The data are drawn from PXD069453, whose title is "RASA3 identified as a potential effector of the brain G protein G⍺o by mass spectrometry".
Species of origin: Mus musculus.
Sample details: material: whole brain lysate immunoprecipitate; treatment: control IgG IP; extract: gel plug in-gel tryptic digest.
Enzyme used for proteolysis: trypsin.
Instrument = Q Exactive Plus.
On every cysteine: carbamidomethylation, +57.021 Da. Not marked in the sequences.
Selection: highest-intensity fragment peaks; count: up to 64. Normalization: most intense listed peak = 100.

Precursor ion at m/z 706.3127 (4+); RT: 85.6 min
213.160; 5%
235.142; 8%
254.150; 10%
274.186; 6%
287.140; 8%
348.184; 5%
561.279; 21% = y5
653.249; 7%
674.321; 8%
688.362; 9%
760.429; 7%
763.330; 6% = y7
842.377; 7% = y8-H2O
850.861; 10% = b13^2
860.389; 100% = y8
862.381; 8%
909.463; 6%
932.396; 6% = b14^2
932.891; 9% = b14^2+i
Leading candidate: RYEQSEEREDYSQYVPSDGTMPR
Match confidence: 60%
Neutral mass: 2821.222 Da